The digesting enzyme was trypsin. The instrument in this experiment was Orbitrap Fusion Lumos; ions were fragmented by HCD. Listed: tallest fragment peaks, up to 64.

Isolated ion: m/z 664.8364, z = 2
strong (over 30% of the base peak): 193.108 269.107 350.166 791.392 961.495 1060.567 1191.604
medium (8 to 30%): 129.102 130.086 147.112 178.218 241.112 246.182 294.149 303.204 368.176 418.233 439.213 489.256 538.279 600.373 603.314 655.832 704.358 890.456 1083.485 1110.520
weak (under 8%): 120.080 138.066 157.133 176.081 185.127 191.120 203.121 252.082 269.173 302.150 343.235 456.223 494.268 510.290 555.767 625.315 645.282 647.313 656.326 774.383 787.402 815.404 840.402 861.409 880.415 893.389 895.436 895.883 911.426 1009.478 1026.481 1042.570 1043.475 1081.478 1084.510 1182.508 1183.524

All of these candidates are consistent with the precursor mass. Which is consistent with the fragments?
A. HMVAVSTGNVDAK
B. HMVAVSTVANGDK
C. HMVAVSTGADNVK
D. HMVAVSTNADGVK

Answer: D

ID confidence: near certain
Peak annotations: 147.112 -> y1, 246.182 -> y2, 303.204 -> y3, 418.233 -> y4, 603.314 -> y6, 704.358 -> y7, 791.392 -> y8, 890.456 -> y9, 961.495 -> y10, 1060.567 -> y11, 1191.604 -> y12, 269.107 -> b2, 368.176 -> b3, 439.213 -> b4, 538.279 -> b5, 625.315 -> b6, 840.402 -> b8, 456.223 -> b9++, 1026.481 -> b10, 1083.485 -> b11, 129.102 -> y1-H2O, 130.086 -> y1-NH3, 350.166 -> b3-H2O, 241.112 -> a2, 510.290 -> a5, 655.832 -> p-H2O++, 656.326 -> p-NH3++